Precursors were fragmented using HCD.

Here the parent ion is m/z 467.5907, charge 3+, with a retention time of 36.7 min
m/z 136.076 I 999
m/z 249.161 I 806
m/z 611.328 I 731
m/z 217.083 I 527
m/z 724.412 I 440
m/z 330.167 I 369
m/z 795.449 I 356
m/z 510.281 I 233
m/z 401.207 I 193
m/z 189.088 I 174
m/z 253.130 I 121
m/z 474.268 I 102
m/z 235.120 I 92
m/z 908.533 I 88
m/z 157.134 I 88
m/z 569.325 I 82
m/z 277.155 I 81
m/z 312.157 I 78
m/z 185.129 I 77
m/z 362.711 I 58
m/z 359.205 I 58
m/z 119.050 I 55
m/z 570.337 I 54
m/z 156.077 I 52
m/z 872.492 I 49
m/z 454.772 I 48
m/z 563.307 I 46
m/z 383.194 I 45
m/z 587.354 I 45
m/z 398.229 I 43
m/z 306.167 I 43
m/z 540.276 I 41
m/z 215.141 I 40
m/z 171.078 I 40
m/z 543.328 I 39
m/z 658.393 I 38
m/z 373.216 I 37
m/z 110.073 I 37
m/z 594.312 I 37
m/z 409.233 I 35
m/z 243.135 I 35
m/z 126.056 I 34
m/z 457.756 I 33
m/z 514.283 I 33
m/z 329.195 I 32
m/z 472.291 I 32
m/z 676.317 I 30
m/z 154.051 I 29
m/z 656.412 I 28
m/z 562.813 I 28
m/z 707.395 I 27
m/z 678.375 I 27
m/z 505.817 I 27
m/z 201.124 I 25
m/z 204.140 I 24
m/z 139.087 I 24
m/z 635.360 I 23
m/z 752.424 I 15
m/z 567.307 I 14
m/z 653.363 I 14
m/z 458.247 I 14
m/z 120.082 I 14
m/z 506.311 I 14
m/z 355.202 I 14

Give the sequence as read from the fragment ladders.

For precursor m/z 467.5907 and charge 3+: neutral mass 1399.750 Da.

y ladder, read from the C-terminal end, beginning with water plus a proton (19.018):
y1 156.077: +137.059 = H
y2 253.130: +97.053 = P
y3 409.233: +156.103 = R
y4 510.281: +101.048 = T
y5 611.328: +101.047 = T
y6 724.412: +113.084 = L/I
y7 795.449: +71.037 = A
y8 908.533: +113.084 = L/I
Delta (MH+ - last y): 492.22 = an unassigned stretch

These steps get as far as [gap 492.22]LALTTRPH, leaving the gaps open. L = Leu or Ile.

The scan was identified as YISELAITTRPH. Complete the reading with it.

- YISE: calculated 492.222, observed 492.22
Total: 1399.746 Da calculated, 1399.750 Da from the precursor.

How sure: 0.99
Marked peaks:
* 110.073 = imm(H)
* 136.076 = imm(Y)
* 156.077 = y1
* 157.134 = internal LA-CO
* 185.129 = internal LA
* 189.088 = internal SE-CO
* 201.124 = internal IS
* 215.141 = internal IT
* 217.083 = internal SE
* 235.120 = y2-H2O
* 243.135 = internal EL
* 249.161 = a2
* 253.130 = y2
* 277.155 = b2
* 306.167 = y5++
* 312.157 = internal ISE-H2O
* 330.167 = internal ISE
* 359.205 = internal TTR
* 362.711 = y6++
* 398.229 = y7++
* 401.207 = internal SELA
* 409.233 = y3
* 454.772 = y8++
* 472.291 = internal ITTR
* 510.281 = y4
* 562.813 = y10++
* 611.328 = y5
* 724.412 = y6
* 795.449 = y7
* 908.533 = y8